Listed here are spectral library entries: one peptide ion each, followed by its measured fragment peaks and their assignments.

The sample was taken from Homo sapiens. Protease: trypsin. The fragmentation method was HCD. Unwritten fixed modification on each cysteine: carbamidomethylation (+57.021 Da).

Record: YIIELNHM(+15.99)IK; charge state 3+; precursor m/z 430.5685
(110.0716 0.016) <imm. H>
(119.0494 0.054)
(129.1023 0.054) <y1-H2O+>
(130.0863 0.039) <y1-NH3+>
(136.0757 1.000) <imm. Y>
(147.0442 0.041)
(147.1128 0.062) <y1+>
(149.0451 0.017)
(167.0555 0.036)
(197.1281 0.022)
(199.1805 0.160) <int(II-CO)>
(208.9532 0.121)
(210.9500 0.051)
(215.1389 0.270) <int(IE-CO)>
(227.1752 0.050) <int(II)>
(243.1337 0.257) <int(IE)>
(249.1596 0.755) <a2+>
(252.1088 0.016) <int(NH)>
(260.1969 0.024) <y2+>
(277.1545 0.098) <b2+>
(318.9222 0.026)
(320.9194 0.046)
(329.6692 0.032) <y5++>
(342.0172 0.025)
(343.2355 0.019) <y3-CH4SO+>
(344.9752 0.021)
(354.2132 0.029) <y6-CH4SO++>
(356.2178 0.042) <int(IIE)>
(359.0281 0.106)
(360.0285 0.320)
(361.0259 0.176)
(377.7027 0.020) <y6-NH3++>
(386.2122 0.103) <y6++>
(407.2320 0.072) <y3+>
(409.7294 0.078)
(418.7336 0.029) <y7-CH4SO++>
(441.7282 0.156) <y7-H2O++>
(448.2309 0.019)
(450.7338 0.139) <y7++>
(475.2764 0.140) <y8-CH4SO++>
(480.2998 0.030)
(489.2650 0.019)
(498.7650 0.032) <y8-NH3++>
(507.2760 0.386) <y8++>
(512.2236 0.030)
(531.8174 0.023) <y9-CH4SO++>
(544.2907 0.099) <y4+>
(555.2322 0.019)
(563.8177 0.073) <y9++>
(577.2875 0.016)
(579.3258 0.016)
(594.3347 0.077) <y5-CH4SO+>
(625.3181 0.023)
(641.3026 0.023) <y5-NH3+>
(658.3335 0.126) <y5+>
(690.3738 0.032)
(707.4185 0.143) <y6-CH4SO+>
(754.3728 0.057)
(771.4172 0.229) <y6+>
(818.4481 0.027)
(836.4612 0.123) <y7-CH4SO+>
(867.4393 0.026)
(882.4481 0.044) <y7-H2O+>
(900.4586 0.198) <y7+>
ID confidence: firm